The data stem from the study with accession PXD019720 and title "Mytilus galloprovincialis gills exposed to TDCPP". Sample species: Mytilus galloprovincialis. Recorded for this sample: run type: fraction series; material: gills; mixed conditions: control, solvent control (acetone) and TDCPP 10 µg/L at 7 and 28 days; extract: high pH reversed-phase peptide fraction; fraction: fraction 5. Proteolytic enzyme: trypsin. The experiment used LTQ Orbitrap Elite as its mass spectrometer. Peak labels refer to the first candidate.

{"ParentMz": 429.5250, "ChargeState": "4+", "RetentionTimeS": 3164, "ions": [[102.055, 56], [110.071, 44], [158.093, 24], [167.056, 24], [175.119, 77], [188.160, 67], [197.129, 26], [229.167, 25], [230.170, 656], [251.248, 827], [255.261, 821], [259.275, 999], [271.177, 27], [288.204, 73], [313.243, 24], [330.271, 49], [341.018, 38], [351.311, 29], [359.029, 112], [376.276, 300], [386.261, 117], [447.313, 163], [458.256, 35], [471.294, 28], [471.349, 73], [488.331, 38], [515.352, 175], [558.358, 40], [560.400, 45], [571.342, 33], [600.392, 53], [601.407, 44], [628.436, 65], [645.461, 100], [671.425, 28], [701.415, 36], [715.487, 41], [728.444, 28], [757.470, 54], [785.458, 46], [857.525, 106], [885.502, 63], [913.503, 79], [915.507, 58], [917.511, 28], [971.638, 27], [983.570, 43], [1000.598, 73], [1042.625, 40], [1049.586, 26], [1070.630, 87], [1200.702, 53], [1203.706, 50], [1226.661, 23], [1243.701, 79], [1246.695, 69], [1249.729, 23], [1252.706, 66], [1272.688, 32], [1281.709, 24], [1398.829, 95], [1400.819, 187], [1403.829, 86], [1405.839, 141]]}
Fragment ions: y1 +K[TMT6plex] = 376.28 | y3 +IR = 645.46 | y6 +PEE = 1000.60 | b3 +[TMT6plex]-GK[TMT6plex]A = 715.49 | b5^2+ +PE = 471.29 | b6 +E = 1070.63 | y2-NH3 = 515.35 | y3-NH3 = 628.44 | y4-NH3 = 757.47 | y6-NH3 = 983.57 | a6 = 1042.63 | immonium E = 102.06 | cleaved tag = 230.17
Sequence: [TMT6plex]-GK[TMT6plex]APEEIRK[TMT6plex]
Match confidence: high, 90%
Modified residues: a TMT 6/10/11-plex tag on the N-terminus, a TMT 6/10/11-plex tag on K2 and a TMT 6/10/11-plex tag on K9
Calculated monoisotopic mass: 1714.0710 Da
Precursor error: -0.1 ppm
Cleavages seen: 4 of 8
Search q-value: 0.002
Measured neutral mass: 1714.071 Da
Residues whose order the peaks leave open: G1-A3, P4-E5, I7-R8